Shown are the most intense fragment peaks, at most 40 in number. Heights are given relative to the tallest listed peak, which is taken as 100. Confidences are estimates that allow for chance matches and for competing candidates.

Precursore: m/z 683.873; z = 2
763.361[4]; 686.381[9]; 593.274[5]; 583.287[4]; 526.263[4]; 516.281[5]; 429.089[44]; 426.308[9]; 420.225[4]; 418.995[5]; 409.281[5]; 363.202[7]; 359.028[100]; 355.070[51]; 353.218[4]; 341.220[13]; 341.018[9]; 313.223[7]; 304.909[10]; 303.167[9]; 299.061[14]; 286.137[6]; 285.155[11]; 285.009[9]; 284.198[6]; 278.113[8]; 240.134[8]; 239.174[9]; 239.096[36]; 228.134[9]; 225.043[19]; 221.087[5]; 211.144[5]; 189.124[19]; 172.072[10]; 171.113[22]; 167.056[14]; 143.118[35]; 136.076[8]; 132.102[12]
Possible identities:
1) GLLGLGYGYGINGL | 0.90
Modified residues: none | Molecular formula: C64H99N15O18 | Theoretical neutral mass: 1365.7293 Da | Share of listed intensity explained: 29% | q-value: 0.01 | Taxon: Hermetia illucens | Stretches of unproven order: G1-L2, L5-I11
Peak annotations:
  132.10 y1
  136.08 imm(Y)
  143.12 a2
  171.11 b2
  189.12 y2
  228.13 GLG internal
  278.11 GYG internal
  284.20 b3
  285.16 y3-H2O
  286.14 y3-NH3
  303.17 y3
  313.22 a4
  341.22 b4

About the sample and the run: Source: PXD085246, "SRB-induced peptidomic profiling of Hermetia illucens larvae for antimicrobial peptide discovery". The specimen is from Hermetia illucens. Conditions of this sample: material: whole larvae; time: fifth-instar larvae, 24 h after challenge; treatment: untreated control; extract: 8 M urea lysate, ultrafiltration filtrate (peptides). Proteolytic digestion was not part of the sample preparation. MS instrument: Q Exactive HF-X | fragmentation: HCD.